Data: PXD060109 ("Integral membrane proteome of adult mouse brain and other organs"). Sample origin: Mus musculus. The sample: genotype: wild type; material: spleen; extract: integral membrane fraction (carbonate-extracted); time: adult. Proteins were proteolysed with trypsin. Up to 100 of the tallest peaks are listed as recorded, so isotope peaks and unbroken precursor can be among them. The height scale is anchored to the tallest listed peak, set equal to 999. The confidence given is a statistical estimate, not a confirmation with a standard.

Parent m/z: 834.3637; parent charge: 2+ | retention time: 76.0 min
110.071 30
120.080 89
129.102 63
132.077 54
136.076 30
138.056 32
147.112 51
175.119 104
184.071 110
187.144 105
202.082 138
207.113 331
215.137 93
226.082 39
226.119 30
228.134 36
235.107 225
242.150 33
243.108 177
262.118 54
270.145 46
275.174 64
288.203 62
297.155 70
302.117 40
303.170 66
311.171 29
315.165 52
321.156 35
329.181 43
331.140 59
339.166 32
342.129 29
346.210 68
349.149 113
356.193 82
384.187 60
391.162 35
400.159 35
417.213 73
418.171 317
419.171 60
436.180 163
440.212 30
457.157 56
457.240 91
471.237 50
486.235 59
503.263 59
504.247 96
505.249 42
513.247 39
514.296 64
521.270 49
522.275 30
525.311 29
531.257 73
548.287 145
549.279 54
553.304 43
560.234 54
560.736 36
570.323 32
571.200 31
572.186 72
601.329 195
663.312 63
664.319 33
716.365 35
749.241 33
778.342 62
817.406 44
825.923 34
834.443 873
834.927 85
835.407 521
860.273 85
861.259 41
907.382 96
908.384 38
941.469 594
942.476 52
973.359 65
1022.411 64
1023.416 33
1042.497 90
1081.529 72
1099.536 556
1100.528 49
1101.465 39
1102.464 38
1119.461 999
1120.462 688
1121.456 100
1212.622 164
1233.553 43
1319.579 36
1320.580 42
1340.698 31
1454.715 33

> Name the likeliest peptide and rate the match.
SFNSLPDEDDC[Carbamidomethyl]QIK
Estimated probability: 0.99

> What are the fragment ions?
120.080 -> imm. F | 129.102 -> y1-H2O | 147.112 -> y1 | 207.113 -> a2 | 235.107 -> b2 | 297.155 -> NSL-H2O internal | 315.165 -> NSL internal | 321.156 -> a3 | 331.140 -> b3-H2O | 342.129 -> PDE internal | 349.149 -> b3 | 418.171 -> b4-H2O | 419.171 -> b4-H2O isotope | 436.180 -> b4 | 457.157 -> PDED internal | 531.257 -> b5-H2O | 548.287 -> y4 | 560.234 -> y9++ | 560.736 -> y9++ isotope | 572.186 -> PDEDD internal | 663.312 -> y5 | 664.319 -> y5 isotope | 778.342 -> y6 | 907.382 -> y7 | 908.384 -> y7 isotope | 1022.411 -> y8 | 1023.416 -> y8 isotope | 1101.465 -> y9-H2O | 1102.464 -> y9-H2O isotope | 1119.461 -> y9 | 1120.462 -> y9 isotope | 1121.456 -> y9 2nd isotope | 1319.579 -> y11 | 1320.580 -> y11 isotope

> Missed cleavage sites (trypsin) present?
The peptide contains none.